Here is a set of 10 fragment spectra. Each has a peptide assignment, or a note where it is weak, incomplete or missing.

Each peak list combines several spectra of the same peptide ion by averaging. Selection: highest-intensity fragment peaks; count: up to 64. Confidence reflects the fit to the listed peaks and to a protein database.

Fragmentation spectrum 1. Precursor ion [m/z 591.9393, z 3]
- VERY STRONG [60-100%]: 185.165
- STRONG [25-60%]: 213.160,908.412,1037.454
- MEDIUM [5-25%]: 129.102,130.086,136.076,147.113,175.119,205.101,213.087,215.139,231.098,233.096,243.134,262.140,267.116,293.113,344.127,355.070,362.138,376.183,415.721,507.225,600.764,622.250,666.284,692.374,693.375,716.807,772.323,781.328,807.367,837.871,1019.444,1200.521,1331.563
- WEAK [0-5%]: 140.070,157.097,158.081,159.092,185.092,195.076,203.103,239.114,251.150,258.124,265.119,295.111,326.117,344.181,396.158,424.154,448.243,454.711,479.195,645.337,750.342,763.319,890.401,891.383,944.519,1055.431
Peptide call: VIETMYETGKDMNDK
Match confidence: 0.99
Bonds covered: 14 of 14 | Residues whose order the peaks leave open: none
Peak labels: a2 = 185.165; y8 = 908.412; b2 = 213.160; y9 = 1037.454; y13++ = 781.328; y10 = 1200.521; immonium Y = 136.076; y13-H2O++ = 772.323; y10++ = 600.764; internal-ET-H2O = 213.087; y12++ = 716.807; y7 = 807.367; internal-ETM-H2O = 344.127; y11++ = 666.284; y1-H2O = 129.102; y4 = 507.225; internal-ET = 231.098; y5 = 622.250; y1 = 147.113; internal-MY-CO = 267.116; internal-TM-CO = 205.101; internal-YE = 293.113; y9-H2O = 1019.444; internal-IE-CO = 215.139; internal-ETM = 362.138; internal-IE = 243.134; y3 = 376.183; y2 = 262.140; y14++ = 837.871; internal-TM = 233.096; y11 = 1331.563; y1-NH3 = 130.086; internal-ET-CO = 203.103; y8-NH3 = 891.383; y8++ = 454.711; internal-MY = 295.111; y6 = 750.342; y8-H2O = 890.401; internal-YE-CO = 265.119; internal-MYE = 424.154; internal-IET = 344.181; internal-TMY = 396.158

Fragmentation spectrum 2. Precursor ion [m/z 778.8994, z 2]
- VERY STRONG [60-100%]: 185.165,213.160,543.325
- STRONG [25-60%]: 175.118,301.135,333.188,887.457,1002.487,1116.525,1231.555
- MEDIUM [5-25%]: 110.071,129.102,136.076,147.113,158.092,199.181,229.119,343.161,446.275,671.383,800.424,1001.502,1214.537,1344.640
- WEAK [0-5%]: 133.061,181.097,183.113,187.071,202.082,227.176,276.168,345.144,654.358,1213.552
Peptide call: VLLN(deam)NN(deam)SEQPIGTR
Match confidence: 0.80
Not ruled out: VLLN(deam)N(deam)NSEQPIGTR (confidence 0.20)
The fragments leave the site open.
Peak labels (top candidate): a2 = 185.165; b2 = 213.160; y5 = 543.325; y11 = 1231.555; y8 = 887.457; y9 = 1002.487; y1 = 175.118; y3 = 333.188; y10 = 1116.525; y12 = 1344.640; y6 = 671.383; y7 = 800.424; internal-LL-CO = 199.181; internal-LN(deam) = 229.119; internal-LN(deam)N = 343.161; y11-NH3 = 1214.537; y1-NH3 = 158.092; y4 = 446.275; internal-LL = 227.176; y2 = 276.168; y6-NH3 = 654.358; y11-H2O = 1213.552; internal-SEQ = 345.144

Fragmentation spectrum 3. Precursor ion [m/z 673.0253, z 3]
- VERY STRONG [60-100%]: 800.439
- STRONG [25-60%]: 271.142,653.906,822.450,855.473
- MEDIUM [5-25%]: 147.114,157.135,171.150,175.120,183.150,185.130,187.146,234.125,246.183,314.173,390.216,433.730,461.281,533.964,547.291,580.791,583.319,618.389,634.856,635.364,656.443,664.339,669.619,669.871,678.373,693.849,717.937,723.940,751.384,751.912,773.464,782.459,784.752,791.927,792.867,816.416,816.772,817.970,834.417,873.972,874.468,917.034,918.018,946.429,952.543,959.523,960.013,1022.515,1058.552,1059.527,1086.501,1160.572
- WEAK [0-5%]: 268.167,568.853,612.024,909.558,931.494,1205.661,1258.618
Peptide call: VGNFPFSPVKDREAGQIR
Match confidence: 0.90
Bonds covered: 6 of 17 | Residues whose order the peaks leave open: V1-N3, P8-I17
Peak labels: y14++ = 800.439; b3 = 271.142; y13++ = 751.912; y15++ M+1 = 874.468; y11++ M+1 = 635.364; y11++ = 634.856; y1 = 175.120; y15++ = 873.972; y12++ = 678.373; y14-NH3++ = 791.927; b12-NH3++ = 664.339; y12-NH3++ = 669.871

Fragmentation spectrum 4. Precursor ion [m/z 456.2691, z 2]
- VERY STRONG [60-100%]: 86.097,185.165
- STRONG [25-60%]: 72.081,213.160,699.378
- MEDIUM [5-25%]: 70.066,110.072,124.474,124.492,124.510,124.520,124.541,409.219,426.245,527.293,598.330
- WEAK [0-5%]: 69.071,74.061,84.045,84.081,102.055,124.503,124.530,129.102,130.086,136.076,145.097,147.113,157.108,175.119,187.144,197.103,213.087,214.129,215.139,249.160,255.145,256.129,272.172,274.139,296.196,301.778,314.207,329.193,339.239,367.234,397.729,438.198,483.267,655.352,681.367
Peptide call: VITATPGPR
Match confidence: 0.99
Bonds covered: 7 of 8 | Residues whose order the peaks leave open: V1-I2
Peak labels: a2 = 185.165; immonium L/I = 86.097; immonium V = 72.081; y7 = 699.378; b2 = 213.160; y4 = 426.245; y5 = 527.293; immonium P = 70.066; y4-NH3 = 409.219; y6 = 598.330; y1 = 175.119; immonium T = 74.061; b3 = 314.207; b3-H2O = 296.196; internal-IT = 215.139; y2-NH3 = 255.145; internal-TAT = 274.139; b4-H2O = 367.234; internal-IT-CO = 187.144; internal-TPG = 256.129; y2 = 272.172; y8-H2O++ = 397.729; y7-H2O = 681.367; y3 = 329.193; y1-H2O = 157.108

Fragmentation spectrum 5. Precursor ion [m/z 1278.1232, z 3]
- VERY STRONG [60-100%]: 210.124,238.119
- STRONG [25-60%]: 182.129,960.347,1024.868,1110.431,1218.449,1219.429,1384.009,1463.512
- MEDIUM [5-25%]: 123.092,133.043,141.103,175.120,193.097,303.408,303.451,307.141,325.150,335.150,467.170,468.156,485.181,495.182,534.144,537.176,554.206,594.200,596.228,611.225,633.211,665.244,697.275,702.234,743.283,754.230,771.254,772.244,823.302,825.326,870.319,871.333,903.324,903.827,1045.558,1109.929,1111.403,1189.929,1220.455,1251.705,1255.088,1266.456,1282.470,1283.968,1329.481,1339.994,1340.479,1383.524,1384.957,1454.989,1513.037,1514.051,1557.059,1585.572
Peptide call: (ac)-VN(deam)SC(cam)C(cam)GSVC(cam)SDQGC(cam)GLENC(cam)C(cam)RPSC(cam)C(cam)QTTC(cam)C(cam)R
Match confidence: 0.95
Bonds covered: 20 of 30 | Residues whose order the peaks leave open: V1-S7, G15-L16, P22-C25
Peak labels: y15++ = 1024.868; y17++ M+1 = 1110.431; y23++ = 1463.512; y22++ M+1 = 1384.009; y14++ = 960.347; y19++ = 1218.449; y17++ = 1109.929; y13++ M+1 = 903.827; y22++ = 1383.524; y11++ = 743.283; y13++ = 903.324; y4 = 596.228; y20++ = 1282.470; y10 = 1329.481; y12++ = 823.302; y18++ = 1189.929; internal-PSC(cam)C(cam)Q = 633.211; y21++ M+1 = 1340.479; y3 = 495.182; y23-NH3++ = 1454.989; y5 = 697.275; y24++ = 1513.037; y2 = 335.150; y1 = 175.120; y10++ = 665.244; immonium C(cam) = 133.043; y6 = 825.326; y21++ = 1339.994

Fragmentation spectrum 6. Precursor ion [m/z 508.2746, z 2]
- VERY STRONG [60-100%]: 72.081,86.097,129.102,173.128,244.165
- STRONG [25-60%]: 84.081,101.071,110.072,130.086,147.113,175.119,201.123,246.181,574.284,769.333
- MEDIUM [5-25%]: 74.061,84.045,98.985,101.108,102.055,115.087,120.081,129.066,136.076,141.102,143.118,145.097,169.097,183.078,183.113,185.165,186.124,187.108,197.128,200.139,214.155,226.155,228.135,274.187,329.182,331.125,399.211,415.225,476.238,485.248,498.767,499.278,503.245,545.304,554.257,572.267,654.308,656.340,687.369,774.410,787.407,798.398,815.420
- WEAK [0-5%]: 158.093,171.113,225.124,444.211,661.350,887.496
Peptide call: TVQIAGSDPK
Match confidence: 0.99
Bonds covered: 6 of 9 | Residues whose order the peaks leave open: T1-V2, G6-D8
Peak labels: a2 = 173.128; y2 = 244.165; y1-H2O = 129.102; immonium L/I = 86.097; immonium V = 72.081; y1 = 147.113; immonium K-NH3 = 84.081; immonium Q = 101.071; b2 = 201.123; y6 = 574.284; y1-NH3 = 130.086; b3 = 329.182; immonium Q-NH3 = 84.045; y7 = 687.369; y8 = 815.420; y5 = 503.245; a1 = 74.061; y2-H2O = 226.155; y8-NH3 = 798.398; b2-H2O = 183.113; y8-H2O++ = 399.211; immonium K = 101.108; internal-VQ = 228.135; internal-AGSD = 331.125; internal-AG = 129.066; internal-VQ-CO = 200.139

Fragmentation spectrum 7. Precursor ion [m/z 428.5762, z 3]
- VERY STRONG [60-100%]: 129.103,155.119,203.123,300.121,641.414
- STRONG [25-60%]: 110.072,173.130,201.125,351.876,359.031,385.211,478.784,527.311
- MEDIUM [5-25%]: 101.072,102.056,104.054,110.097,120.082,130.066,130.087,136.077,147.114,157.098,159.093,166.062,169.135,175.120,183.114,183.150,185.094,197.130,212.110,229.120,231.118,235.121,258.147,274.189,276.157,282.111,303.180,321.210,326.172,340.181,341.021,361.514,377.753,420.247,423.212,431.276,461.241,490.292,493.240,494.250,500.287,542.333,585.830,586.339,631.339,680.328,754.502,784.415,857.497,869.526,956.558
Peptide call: VMPSDIPLKQR
Match confidence: 0.99
Bonds covered: 8 of 10 | Residues whose order the peaks leave open: V1-M2, P7-L8
Peak labels: y5 = 641.414; a2 = 203.123; internal-PSD = 300.121; y9++ = 527.311; y9+++ = 351.876; y8++ = 478.784; y1 = 175.120; y8 = 956.558; y5++ = 321.210; immonium M = 104.054; y6 = 754.502; y7 = 869.526; b2 = 231.118; y6++ = 377.753; internal-DIP = 326.172; internal-PSD-H2O = 282.111; y3 = 431.276; immonium Q = 101.072; y2 = 303.180

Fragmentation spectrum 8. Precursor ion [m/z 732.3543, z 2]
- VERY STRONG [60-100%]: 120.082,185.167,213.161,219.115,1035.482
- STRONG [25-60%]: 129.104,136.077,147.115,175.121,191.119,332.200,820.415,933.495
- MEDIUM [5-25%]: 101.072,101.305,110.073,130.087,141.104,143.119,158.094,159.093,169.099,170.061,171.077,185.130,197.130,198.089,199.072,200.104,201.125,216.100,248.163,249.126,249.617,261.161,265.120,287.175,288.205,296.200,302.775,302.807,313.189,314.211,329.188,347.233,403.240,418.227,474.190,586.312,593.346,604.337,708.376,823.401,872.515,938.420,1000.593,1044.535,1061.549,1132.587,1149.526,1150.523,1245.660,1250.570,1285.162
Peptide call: VLTN(deam)PDDDSAFLR
Match confidence: 0.99
Bonds covered: 8 of 12 | Residues whose order the peaks leave open: V1-L2, P5-D6, S9-F11
Peak labels: y9 = 1035.482; a2 = 185.167; immonium F = 120.082; b2 = 213.161; internal-AFL = 332.200; y1 = 175.121; y5 = 593.346; y7 = 823.401; b3-H2O = 296.200; b3 = 314.211; y6 = 708.376; y2 = 288.205; y1-NH3 = 158.094

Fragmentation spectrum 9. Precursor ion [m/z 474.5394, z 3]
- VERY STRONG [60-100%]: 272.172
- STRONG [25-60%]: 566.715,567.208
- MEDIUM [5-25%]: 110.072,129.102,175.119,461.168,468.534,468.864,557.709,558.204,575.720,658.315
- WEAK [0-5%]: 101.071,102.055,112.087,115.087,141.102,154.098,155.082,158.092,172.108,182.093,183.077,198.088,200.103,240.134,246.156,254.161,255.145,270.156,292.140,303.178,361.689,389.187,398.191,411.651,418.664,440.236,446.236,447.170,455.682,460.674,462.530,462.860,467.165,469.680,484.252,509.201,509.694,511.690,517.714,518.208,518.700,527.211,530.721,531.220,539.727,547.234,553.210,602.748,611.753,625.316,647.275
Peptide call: VASIEMDEC(cam)DPR
Match confidence: 0.90
Bonds covered: 3 of 11 | Residues whose order the peaks leave open: V1-E8, C9-D10
Peak labels: y2 = 272.172; parent-NH3+++ = 468.864; y1 = 175.119; parent-H2O+++ = 468.534; y2-NH3 = 255.145; immonium E = 102.055; y2-H2O = 254.161; b3-H2O = 240.134; y4 = 547.234; immonium R-NH3 = 112.087; y1-NH3 = 158.092

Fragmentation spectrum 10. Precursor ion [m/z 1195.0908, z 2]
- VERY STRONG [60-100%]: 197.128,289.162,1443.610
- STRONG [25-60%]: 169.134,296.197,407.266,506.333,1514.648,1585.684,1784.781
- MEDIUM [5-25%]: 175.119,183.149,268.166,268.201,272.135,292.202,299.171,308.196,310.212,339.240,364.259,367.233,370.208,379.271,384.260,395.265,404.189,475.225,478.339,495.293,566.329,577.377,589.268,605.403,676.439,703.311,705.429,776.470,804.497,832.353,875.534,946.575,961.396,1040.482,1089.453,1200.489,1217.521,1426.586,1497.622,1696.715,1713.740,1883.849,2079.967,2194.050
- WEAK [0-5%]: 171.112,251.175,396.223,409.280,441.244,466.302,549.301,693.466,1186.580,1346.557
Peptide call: VPLPVVAQAAPEQQEENNADNR
Match confidence: 0.99
Bonds covered: 20 of 21 | Residues whose order the peaks leave open: V1-P2
Peak labels: y12 = 1443.610; b2 = 197.128; y2 = 289.162; a2 = 169.134; internal-PVV = 296.197; y13 = 1514.648; y14 = 1585.684; y16 = 1784.781; b5 = 506.333; b4 = 407.266; internal-PVVA = 367.233; b3 = 310.212; y15 = 1713.740; internal-PVVAQ = 495.293; a5 = 478.339; internal-PVVAQA = 566.329; y19 = 2079.967; y17 = 1883.849; y2-NH3 = 272.135; y6 = 703.311; internal-PLPVVA = 577.377; y15-NH3 = 1696.715; b6 = 605.403; y12-NH3 = 1426.586; y1 = 175.119; y7 = 832.353; b3-H2O = 292.202; y10 = 1217.521; internal-PLP = 308.196; b9 = 875.534; b10 = 946.575; a4 = 379.271; b8 = 804.497; y13-NH3 = 1497.622; y8 = 961.396; b7 = 676.439; internal-VAQ = 299.171; y5 = 589.268; y4 = 475.225; y9 = 1089.453; y3 = 404.189; y19++ = 1040.482; y10-NH3 = 1200.489; internal-VAQA = 370.208; parent-NH3++ = 1186.580; y11 = 1346.557; internal-LPVV = 409.280; internal-VA = 171.112

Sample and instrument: The sample was obtained from Escherichia coli. Fragmented by HCD.